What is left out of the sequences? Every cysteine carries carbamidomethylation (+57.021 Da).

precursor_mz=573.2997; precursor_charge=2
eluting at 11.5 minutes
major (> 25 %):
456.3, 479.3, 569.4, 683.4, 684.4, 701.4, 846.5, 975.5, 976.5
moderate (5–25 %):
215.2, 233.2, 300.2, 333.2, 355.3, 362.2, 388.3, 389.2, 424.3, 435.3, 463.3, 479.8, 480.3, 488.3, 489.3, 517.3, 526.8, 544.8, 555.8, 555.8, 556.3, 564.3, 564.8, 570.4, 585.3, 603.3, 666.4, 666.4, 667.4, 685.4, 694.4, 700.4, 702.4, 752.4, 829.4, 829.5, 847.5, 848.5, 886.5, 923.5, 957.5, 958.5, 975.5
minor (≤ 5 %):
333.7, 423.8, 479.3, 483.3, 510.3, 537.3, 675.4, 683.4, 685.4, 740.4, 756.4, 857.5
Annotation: 300.2 b3, 355.3 y3, 423.8 y7 2+, 435.3 a4, 456.3 y4, 463.3 b4, 479.3 y8-H2O 2+, 488.3 y8 2+, 544.8 y9 2+, 564.3 precursor-H2O 2+, 569.4 y5, 570.4 y5 isotope, 666.4 y6-NH3, 683.4 y6, 684.4 y6 isotope, 829.5 y7-NH3, 846.5 y7, 847.5 y7 isotope, 957.5 y8-H2O, 958.5 y8-NH3, 975.5 y8, 976.5 y8 isotope
Interpretation: GLEYNLTHAK, probability 99%
Modified residues: none | Calculated mass: 1144.5877 Da | Mass error: -2.5 ppm | Matched intensity: 66% | Bond coverage: 7 of 9 | From protein: Protein SCP160 (SCP160, P06105) | Residues: 690-699 | Species: Saccharomyces cerevisiae | Measured neutral mass: 1144.585 Da

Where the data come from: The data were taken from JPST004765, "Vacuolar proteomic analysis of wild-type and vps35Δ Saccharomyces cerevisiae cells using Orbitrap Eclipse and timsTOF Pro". Sampled organism(s): Saccharomyces cerevisiae. Sample conditions: strain: BY4741; material: isolated vacuoles; genotype: wild type; time: stationary phase. The sample was digested using trypsin. Fragment tolerance: 0.5 m/z.